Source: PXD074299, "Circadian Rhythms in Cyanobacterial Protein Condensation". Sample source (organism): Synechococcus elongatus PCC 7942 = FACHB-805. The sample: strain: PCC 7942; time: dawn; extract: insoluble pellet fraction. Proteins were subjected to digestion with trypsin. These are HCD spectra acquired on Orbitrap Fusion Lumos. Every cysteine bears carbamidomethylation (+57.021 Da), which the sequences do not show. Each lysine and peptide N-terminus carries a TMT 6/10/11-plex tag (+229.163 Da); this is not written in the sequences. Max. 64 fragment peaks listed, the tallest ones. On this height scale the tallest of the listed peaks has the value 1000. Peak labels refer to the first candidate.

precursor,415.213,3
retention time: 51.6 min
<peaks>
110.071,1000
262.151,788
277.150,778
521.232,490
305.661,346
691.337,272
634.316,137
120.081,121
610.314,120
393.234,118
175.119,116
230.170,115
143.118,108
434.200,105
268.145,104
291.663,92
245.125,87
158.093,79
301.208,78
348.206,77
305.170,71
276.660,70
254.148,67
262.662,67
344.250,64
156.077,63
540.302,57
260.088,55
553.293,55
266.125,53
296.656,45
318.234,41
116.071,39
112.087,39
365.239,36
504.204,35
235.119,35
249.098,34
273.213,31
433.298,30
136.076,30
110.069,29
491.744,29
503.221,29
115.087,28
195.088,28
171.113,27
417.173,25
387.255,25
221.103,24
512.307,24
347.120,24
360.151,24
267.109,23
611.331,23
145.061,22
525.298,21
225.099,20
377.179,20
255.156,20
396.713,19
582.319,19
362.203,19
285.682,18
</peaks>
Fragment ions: 175.119 is y1 +R, 262.151 is y2 +S, 377.179 is y3 +D, 434.200 is y4 +G, 521.232 is y5 +S, 634.316 is y6 +L, 691.337 is y7 +G, 301.208 is b1 +A, 553.293 is b3 +N(+0.98)H, 277.150 is b3++, 610.314 is b4 +G, 305.661 is b4++, 362.203 is b5++ +L, 491.744 is b8++ +SGD, 158.093 is y1-NH3, 245.125 is y2-NH3, 360.151 is y3-NH3, 417.173 is y4-NH3, 503.221 is y5-H2O, 504.204 is y5-NH3, 268.145 is b3-H2O++, 296.656 is b4-H2O++, 396.713 is b6-H2O++, 273.213 is a1, 525.298 is a3, 582.319 is a4, 143.118 is GL-CO internal, 145.061 is SG internal, 171.113 is GL internal, 195.088 is HG internal, 260.088 is SGD internal, 347.120 is SGDS internal, 110.071 is immonium H, 112.087 is immonium R-NH3, 230.170 is intact tag
Call: AN(+0.98)HGLSGDSR [near certain, 98%]
Chemical formula: C47[13C]4H83N16[15N]O19; Theoretical neutral mass: 1242.6156 Da; Intensity explained: 79%; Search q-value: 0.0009